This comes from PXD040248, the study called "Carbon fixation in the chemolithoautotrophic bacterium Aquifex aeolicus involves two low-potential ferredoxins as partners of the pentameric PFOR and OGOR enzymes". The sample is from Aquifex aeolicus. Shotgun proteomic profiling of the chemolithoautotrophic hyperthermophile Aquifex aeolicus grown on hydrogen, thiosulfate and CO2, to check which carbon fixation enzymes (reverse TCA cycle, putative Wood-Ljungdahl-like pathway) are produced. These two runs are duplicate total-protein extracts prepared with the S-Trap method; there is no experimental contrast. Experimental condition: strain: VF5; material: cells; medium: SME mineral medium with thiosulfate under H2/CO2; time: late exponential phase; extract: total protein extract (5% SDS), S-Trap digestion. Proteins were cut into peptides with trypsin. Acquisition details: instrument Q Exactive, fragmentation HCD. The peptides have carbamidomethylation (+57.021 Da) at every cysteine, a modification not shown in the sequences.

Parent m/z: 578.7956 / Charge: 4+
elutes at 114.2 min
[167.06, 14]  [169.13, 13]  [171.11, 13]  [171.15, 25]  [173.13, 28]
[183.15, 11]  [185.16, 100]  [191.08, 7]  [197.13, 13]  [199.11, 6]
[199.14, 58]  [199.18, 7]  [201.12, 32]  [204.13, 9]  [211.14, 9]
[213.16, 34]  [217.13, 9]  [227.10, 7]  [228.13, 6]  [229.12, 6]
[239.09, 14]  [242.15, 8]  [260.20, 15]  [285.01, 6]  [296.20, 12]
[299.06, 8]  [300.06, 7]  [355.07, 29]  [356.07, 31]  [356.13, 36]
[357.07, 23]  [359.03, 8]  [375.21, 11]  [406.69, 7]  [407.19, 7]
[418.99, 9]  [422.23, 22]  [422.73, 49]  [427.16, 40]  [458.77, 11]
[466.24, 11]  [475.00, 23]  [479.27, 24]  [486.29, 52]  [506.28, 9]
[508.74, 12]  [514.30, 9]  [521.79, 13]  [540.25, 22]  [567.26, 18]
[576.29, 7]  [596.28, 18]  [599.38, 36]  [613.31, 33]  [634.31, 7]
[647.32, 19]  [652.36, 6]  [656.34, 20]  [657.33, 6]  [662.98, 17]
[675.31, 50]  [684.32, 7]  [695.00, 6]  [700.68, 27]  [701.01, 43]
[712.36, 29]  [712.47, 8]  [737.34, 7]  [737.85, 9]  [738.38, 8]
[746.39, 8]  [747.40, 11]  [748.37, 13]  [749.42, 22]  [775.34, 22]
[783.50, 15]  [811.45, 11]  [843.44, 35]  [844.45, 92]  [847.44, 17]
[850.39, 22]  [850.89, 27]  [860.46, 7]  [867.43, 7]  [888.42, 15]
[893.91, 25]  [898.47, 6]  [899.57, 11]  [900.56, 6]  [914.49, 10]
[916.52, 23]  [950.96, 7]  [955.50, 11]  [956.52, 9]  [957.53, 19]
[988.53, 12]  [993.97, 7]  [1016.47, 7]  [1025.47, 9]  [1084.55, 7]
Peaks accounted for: [(185.16, "a2"), (204.13, "y2"), (213.16, "b2"), (406.69, "y7++"), (508.74, "y9++"), (567.26, "y15+++"), (596.28, "y16+++"), (662.98, "y18+++"), (675.31, "y6"), (700.68, "y19+++"), (701.01, "y19+++ isotope"), (737.34, "y13++"), (737.85, "y13++ isotope"), (738.38, "y20+++"), (850.39, "y15++"), (850.89, "y15++ isotope"), (893.91, "y16++"), (993.97, "y18++"), (1016.47, "y9")]
Shortlist:
  VILSISPEKDVDGFHPENMGK (99%)
Modified residues: none | Elemental formula: C102H162N26O33S | Mass error: +0.6 ppm | Matched intensity: 25% | Bonds covered: 10 of 20 | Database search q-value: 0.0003 | Source protein: Bifunctional protein FolD (folD, O67736) | Taxon: Aquifex aeolicus | Precursor neutral mass: 2311.153 Da | Residues whose order the peaks leave open: S4-I5, P7-E8, K9-D12, G13-F14, P16-M19, G20-K21